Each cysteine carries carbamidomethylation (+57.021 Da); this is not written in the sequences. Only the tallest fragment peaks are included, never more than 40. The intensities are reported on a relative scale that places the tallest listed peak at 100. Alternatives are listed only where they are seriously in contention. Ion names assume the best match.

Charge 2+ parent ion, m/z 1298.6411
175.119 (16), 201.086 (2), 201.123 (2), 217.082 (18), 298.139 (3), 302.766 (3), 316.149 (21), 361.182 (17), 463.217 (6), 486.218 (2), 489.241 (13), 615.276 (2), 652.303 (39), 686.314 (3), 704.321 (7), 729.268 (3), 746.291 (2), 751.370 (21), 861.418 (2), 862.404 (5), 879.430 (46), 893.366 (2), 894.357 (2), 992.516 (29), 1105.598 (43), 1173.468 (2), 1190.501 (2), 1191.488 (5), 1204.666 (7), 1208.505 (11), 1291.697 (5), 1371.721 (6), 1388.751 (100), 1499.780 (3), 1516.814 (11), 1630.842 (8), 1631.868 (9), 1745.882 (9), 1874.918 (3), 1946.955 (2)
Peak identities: 175.12: y1; 201.09: internal AE; 217.08: b2; 298.14: b3-18; 316.15: b3; 361.18: y3; 463.22: b4; 489.24: y4; 652.30: y5; 704.32: b7-18; 751.37: y6; 861.42: y7-18; 862.40: y7-17; 879.43: y7; 992.52: y8; 1105.60: y9; 1190.50: b11-18; 1191.49: b11-17; 1204.67: y10; 1208.51: b11; 1291.70: y11; 1371.72: y12-17; 1388.75: y12; 1499.78: y13-17; 1516.81: y13; 1630.84: y14; 1745.88: y15; 1874.92: y16
Peptide call: SEVFSTAEDNQPSVLIQVYQGER - 90%
Calculated monoisotopic mass: 2595.2453 Da; Precursor mass error: +8.6 ppm; Backbone bonds with an ion: 18 of 22; Observed mass: 2595.268 Da

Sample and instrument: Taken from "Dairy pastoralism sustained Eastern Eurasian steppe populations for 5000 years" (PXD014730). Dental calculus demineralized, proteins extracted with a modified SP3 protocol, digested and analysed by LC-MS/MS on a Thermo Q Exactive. Sample details: organism: Homo sapiens (ancient); material: dental calculus; extract: demineralized, SP3 protein extraction. The proteins had been digested by trypsin. Instrument used: Q Exactive.